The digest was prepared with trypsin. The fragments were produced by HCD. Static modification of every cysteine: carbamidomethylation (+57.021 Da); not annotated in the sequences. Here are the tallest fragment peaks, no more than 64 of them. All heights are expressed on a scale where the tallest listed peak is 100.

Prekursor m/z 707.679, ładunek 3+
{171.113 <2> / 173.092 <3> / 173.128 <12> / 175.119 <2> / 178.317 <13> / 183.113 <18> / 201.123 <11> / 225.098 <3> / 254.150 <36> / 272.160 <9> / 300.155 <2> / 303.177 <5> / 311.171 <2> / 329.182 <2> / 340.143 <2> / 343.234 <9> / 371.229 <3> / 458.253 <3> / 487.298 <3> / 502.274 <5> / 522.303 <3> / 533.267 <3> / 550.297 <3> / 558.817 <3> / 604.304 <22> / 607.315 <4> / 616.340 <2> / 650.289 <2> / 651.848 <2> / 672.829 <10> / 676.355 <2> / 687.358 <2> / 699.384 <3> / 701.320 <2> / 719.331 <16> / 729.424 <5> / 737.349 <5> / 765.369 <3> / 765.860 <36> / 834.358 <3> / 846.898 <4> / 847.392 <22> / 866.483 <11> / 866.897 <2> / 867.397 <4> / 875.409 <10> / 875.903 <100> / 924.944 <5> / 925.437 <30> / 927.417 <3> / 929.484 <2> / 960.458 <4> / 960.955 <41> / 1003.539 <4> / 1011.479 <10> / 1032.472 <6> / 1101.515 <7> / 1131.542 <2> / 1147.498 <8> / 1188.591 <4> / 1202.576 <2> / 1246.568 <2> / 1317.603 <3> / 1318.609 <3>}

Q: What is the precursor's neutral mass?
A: 2120.015 Da [(m/z − 1.00728) × 3].

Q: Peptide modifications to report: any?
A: Yes. To report: deamidation on N15.

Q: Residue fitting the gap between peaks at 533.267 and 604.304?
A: They sit 71.037 apart, and that matches alanine (A) (residue mass 71.037).

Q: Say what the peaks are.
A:
175.119  y1 +R
303.177  y3 +AG
533.267  y5 +TE
604.304  y6 +A
719.331  y7 +N[+0.9840]
834.358  y8 +D
1101.515  y11 +PVA
672.829  y13^2 +SR
737.349  y14^2 +E
765.860  y15^2 +G
847.392  y16^2 +Y
875.903  y17^2 +G
925.437  y18^2 +V
960.955  y19^2 +A
1011.479  y20^2 +T
201.123  b2 +VT
272.160  b3 +A
371.229  b4 +V
701.320  y7-18
866.897  y17-18^2
867.397  y17-17^2
183.113  b2-18
254.150  b3-18
173.128  a2
343.234  a4
171.113  int AV
173.092  int TA
329.182  int TAVG

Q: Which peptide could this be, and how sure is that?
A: VTAVGYGESRPVADN[+0.9840]ATEAGR
Estimated confidence: 99%

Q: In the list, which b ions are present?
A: b2, b3 and b4.